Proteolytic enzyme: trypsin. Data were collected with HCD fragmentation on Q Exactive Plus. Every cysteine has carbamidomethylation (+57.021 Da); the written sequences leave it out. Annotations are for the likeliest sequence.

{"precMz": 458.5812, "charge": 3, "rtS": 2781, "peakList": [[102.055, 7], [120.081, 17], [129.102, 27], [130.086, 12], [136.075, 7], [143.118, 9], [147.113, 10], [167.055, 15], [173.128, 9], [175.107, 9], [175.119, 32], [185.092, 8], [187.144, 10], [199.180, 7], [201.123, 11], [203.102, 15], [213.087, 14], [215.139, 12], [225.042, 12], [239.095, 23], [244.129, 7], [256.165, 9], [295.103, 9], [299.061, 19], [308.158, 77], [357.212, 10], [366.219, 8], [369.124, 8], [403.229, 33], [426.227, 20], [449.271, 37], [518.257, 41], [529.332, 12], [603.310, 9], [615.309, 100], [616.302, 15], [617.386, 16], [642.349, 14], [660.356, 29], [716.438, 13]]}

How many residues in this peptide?
Residues: 12.

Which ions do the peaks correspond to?
175.119 y1 +R
403.229 y3 +VE
518.257 y4 +D
615.309 y5 +P
308.158 y5^2
203.102 b2 +TT
660.356 b6
185.092 b2-H2O
642.349 b6-H2O
175.107 a2
173.128 int TV-CO
187.144 int TL-CO
201.123 int TV
213.087 int PD
215.139 int TL
244.129 int KD
357.212 int LKD
102.055 E immonium

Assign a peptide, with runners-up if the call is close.
  TTLKDTVPDVER	firm, 99%

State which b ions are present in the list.
b2 and b6.

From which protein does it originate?
Vacuolar protein sorting-associated protein 28 homolog (AXG93_4804s1130, A0A176VM22), residues 119 to 130.

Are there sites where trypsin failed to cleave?
Yes; the enzyme missed 1, after K4.